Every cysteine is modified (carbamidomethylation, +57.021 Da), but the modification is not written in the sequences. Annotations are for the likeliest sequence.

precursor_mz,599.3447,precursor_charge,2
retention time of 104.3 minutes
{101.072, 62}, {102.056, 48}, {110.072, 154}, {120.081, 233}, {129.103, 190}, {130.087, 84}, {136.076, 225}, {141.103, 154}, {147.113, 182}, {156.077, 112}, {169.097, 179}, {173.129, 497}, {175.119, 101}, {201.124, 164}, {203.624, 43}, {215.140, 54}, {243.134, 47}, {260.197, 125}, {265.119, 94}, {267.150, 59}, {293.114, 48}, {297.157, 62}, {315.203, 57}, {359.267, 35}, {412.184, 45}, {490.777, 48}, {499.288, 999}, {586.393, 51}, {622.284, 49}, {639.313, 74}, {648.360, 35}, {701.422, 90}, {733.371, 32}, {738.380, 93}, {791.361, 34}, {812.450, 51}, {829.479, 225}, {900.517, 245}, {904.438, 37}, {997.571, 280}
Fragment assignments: [(147.113, "y1"), (260.197, "y2"), (359.267, "y3"), (586.393, "y5"), (701.422, "y6"), (829.479, "y7"), (900.517, "y8"), (997.571, "y9"), (499.288, "y9++"), (201.124, "b2"), (129.103, "y1-H2O"), (130.087, "y1-NH3"), (812.450, "y7-NH3"), (490.777, "y9-NH3++"), (173.129, "a2"), (141.103, "int(PA-CO)"), (169.097, "int(PA)"), (297.157, "int(PAQ)"), (412.184, "int(PAQD)"), (639.313, "int(PAQDNL)"), (101.072, "Imm-Q")]
Peptide matches:
  SLPAQDNLVLK [very high]
Modifications: none | Calculated monoisotopic mass: 1196.6765 Da | Mass error: -1.4 ppm | Cleavages seen: 8 of 10 | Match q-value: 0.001 | Precursor neutral mass: 1196.675 Da | Order taken from the database: S1-L2, N7-L8

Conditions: Organism(s): Homo sapiens. Left ventricular myocardial biopsies from patients with aortic valve stenosis, mitral valve regurgitation and healthy donor hearts were profiled by label-free proteomics to find disease- and sex-specific protein changes. Individual samples were measured on an Orbitrap Fusion, and a pooled reference peptide mix from all groups was measured on a Q Exactive HF-X. Sample details: run type: pooled QC; method: Q Exactive HF-X, label-free data-dependent acquisition, unfractionated. Enzymatic digestion was performed using trypsin. The technique used to fragment the peptides was HCD.